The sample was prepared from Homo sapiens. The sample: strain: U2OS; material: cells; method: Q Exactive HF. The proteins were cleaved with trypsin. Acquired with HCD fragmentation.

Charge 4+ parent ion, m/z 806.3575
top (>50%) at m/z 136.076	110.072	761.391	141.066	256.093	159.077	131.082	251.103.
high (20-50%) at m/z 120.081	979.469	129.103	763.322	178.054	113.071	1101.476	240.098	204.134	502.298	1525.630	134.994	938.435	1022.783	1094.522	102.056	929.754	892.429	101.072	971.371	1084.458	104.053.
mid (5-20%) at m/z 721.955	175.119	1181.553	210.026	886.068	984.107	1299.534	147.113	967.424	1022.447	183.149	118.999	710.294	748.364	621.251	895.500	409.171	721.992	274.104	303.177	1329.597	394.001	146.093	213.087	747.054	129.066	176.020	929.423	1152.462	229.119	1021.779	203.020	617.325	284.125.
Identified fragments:
* 147.113 = y1
* 204.134 = y2
* 502.298 = y6
* 617.325 = y7
* 748.364 = y8
* 1152.462 = y11
* 1299.534 = y12
* 1525.630 = y14
* 763.322 = y14^2+
* 967.424 = y18^2+
* 1101.476 = y20^2+
* 886.068 = y24^3+
* 1021.779 = y27^3+
* 159.077 = b2
* 274.104 = b3
* 129.103 = y1-18
* 141.066 = b2-18
* 256.093 = b3-18
* 131.082 = a2
* 129.066 = int AG
* 101.072 = immonium Q
* 102.056 = immonium E
* 104.053 = immonium M
* 110.072 = immonium H
* 120.081 = immonium F
* 136.076 = immonium Y
What it could be:
1. GTDYENVQIHMGTIHPEFC(+57.02)DEMDAGGLGK at M+1, highly likely
Calculated mass: 3220.3900 Da
Matched intensity: 54%
Cleavages seen: 13 of 28
Observed mass: 3221.401 Da (M+1 peak)